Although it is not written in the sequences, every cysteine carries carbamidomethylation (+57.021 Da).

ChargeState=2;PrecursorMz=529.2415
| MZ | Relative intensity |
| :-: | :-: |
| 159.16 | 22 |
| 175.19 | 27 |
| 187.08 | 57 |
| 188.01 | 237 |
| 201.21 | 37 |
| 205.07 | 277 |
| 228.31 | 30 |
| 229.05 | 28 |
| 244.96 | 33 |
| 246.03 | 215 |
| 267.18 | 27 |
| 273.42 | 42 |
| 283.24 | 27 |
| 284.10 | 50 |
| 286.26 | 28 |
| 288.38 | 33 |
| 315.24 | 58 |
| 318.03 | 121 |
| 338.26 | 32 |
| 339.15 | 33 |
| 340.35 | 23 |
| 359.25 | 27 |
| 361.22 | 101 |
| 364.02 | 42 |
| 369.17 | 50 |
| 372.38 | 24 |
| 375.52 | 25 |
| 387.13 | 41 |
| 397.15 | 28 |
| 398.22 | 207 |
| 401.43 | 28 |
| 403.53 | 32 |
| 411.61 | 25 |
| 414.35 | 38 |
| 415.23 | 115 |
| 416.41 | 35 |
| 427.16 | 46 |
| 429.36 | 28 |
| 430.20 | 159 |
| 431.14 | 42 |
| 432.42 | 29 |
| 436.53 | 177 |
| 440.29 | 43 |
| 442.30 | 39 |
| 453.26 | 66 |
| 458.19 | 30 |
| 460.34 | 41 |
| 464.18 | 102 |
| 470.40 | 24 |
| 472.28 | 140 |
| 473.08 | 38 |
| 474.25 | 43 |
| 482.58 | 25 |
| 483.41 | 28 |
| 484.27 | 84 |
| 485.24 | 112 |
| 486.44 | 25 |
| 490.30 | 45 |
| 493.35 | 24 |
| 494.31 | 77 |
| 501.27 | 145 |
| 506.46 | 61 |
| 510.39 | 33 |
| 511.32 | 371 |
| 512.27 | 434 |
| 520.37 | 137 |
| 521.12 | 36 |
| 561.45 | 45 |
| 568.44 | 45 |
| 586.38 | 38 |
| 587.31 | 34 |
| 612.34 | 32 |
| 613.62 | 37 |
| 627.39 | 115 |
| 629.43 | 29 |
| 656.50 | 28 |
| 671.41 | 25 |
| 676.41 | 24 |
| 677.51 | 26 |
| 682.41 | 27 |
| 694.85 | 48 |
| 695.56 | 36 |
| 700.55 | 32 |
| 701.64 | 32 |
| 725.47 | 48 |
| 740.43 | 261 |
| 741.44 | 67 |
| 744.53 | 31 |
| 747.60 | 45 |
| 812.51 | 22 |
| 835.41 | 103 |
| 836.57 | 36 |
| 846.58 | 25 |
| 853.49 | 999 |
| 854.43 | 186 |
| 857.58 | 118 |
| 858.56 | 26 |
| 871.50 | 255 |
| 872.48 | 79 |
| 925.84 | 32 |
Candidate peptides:
* DAMIHDGLW (99%)
Mass error: -1.3 ppm | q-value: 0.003 | Protein: acetyl-CoA C-acetyltransferase (MXAN_3791, Q1D5V0) | Protein positions: 142-150 | Species: Myxococcus xanthus | Neutral mass: 1056.468 Da | Specificity: one end was not made by the enzyme
Assignments: 853.49: b8; 205.07: y1; 740.43: y6 or b7; 871.50: y7; 854.43: b8+i; 436.53: y7^2; 520.37: p-H2O^2; 318.03: b3; 627.39: y5; 835.41: b8-H2O; 872.48: y7+i; 568.44: b5; 490.30: y4; 836.57: b8-H2O+i

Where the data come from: The analysed material came from Myxococcus xanthus DK 1622. The sample: strain: DK1622; material: colony cells from interaction zone; medium: CTT agar (1.5%); pairing: wild type with wild type (non-boundary); genotype: wild type. The peptides come from proteins digested with trypsin. Spectra were recorded on LTQ Orbitrap Velos using CID fragmentation. Fragments were measured at unit resolution, so match them within 0.5 m/z.